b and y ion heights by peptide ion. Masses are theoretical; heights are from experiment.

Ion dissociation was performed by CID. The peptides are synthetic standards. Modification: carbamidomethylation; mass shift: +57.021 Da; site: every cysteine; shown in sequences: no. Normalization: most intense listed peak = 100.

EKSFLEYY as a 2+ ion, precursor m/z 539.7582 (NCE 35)
mz:182.081 int:44.1 (y1); mz:345.145 int:100.0 (y2); mz:449.221 int:29.4 (b7++); mz:474.187 int:48.5 (y3); mz:475.237 int:8.8 (y7++)
mz:492.245 int:2.9 (b4); mz:587.271 int:54.4 (y4); mz:605.329 int:8.8 (b5); mz:734.340 int:26.5 (y5); mz:821.372 int:11.8 (y6)
mz:897.435 int:33.8 (b7)

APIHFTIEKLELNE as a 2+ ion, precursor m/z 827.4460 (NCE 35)
mz:262.103 int:6.7 (y2); mz:282.181 int:3.3 (b3); mz:375.187 int:10.0 (y3); mz:390.724 int:11.7 (b7++); mz:419.240 int:13.3 (b4)
mz:455.245 int:3.3 (b8++); mz:494.271 int:3.3 (y8++); mz:504.230 int:15.0 (y4); mz:519.293 int:10.0 (b9++); mz:566.309 int:36.7 (b5)
mz:575.835 int:16.7 (b10++); mz:617.314 int:18.3 (y5); mz:618.330 int:5.0 (y10++); mz:640.356 int:28.3 (b11++); mz:667.356 int:23.3 (b6)
mz:686.859 int:100.0 (y11++); mz:696.898 int:78.3 (b12++); mz:743.401 int:25.0 (y12++); mz:745.409 int:86.7 (y6); mz:753.919 int:60.0 (b13++)
mz:780.440 int:33.3 (b7); mz:791.927 int:48.3 (y13++); mz:874.452 int:33.3 (y7); mz:909.483 int:41.7 (b8); mz:987.536 int:26.7 (y8)
mz:1037.578 int:25.0 (b9); mz:1088.583 int:68.3 (y9); mz:1150.662 int:23.3 (b10); mz:1235.652 int:41.7 (y10); mz:1279.704 int:40.0 (b11)
mz:1372.711 int:11.7 (y11); mz:1392.789 int:51.7 (b12); mz:1485.795 int:3.3 (y12)

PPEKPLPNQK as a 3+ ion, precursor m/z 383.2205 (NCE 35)
mz:147.113 int:3.0 (y1); mz:195.113 int:2.0 (b2); mz:226.629 int:1.0 (b4++); mz:243.637 int:16.0 (y4++); mz:275.171 int:4.0 (y2)
mz:324.155 int:3.0 (b3); mz:331.697 int:44.0 (b6++); mz:348.706 int:4.0 (y6++); mz:389.214 int:2.0 (y3); mz:412.753 int:1.0 (y7++)
mz:452.250 int:10.0 (b4); mz:477.274 int:1.0 (y8++); mz:486.267 int:66.0 (y4); mz:501.274 int:3.0 (b9++); mz:525.801 int:100.0 (y9++)
mz:599.351 int:2.0 (y5); mz:662.387 int:5.0 (b6); mz:696.404 int:10.0 (y6)